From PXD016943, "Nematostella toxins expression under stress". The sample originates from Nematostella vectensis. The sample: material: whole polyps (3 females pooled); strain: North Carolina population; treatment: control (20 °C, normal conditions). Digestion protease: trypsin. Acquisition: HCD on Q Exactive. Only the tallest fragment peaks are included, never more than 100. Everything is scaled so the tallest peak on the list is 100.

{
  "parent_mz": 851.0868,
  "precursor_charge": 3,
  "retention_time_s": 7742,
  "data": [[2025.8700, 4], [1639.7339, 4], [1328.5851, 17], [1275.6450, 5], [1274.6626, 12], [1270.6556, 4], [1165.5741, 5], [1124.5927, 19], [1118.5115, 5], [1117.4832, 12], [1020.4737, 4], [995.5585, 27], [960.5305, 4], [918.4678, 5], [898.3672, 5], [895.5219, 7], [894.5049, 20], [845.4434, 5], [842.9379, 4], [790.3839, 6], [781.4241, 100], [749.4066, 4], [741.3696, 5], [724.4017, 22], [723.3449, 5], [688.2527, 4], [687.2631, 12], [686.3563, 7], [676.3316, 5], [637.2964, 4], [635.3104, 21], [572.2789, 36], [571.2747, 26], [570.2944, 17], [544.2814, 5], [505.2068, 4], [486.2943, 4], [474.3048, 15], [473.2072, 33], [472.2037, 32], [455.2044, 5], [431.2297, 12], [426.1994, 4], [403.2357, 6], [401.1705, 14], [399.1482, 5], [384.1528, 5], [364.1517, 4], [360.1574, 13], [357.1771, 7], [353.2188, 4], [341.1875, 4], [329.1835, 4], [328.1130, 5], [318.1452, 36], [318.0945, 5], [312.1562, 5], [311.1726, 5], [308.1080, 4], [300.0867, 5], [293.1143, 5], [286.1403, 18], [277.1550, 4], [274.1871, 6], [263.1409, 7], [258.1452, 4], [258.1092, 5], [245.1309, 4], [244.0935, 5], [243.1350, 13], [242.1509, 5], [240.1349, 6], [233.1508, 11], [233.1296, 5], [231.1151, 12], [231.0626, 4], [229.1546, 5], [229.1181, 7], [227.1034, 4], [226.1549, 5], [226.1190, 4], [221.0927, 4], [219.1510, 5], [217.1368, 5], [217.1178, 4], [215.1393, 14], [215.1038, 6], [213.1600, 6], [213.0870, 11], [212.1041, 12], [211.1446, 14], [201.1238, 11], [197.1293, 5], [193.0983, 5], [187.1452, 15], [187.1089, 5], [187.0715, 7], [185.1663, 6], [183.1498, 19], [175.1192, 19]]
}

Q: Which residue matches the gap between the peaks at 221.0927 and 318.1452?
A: The step is 97.0525; proline (P) has residue mass 97.0528 and matches it.

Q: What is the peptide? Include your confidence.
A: GYPLPFDPDDPNVETIGSYTVVR (99%)

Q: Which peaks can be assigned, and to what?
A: 175.1192 is y1 | 274.1871 is y2 | 474.3048 is y4 | 724.4017 is y6 | 781.4241 is y7 | 894.5049 is y8 | 995.5585 is y9 | 1124.5927 is y10 | 221.0927 is b2 | 318.1452 is b3 | 431.2297 is b4 | 790.3839 is b7 | 1117.4832 is b10 | 1328.5851 is b12 | 1639.7339 is b15-H2O | 193.0983 is a2 | 403.2357 is a4 | 240.1349 is IGS-H2O internal | 258.1452 is IGS internal | 311.1726 is PNV internal | 328.1130 is DPD internal | 360.1574 is PFD internal | 426.1994 is DPNV internal | 570.2944 is PLPFD internal | 687.2631 is PFDPDD internal

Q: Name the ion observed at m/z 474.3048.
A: That peak, m/z 474.3048, is y4: the last 4 residues (TVVR), charge 1+.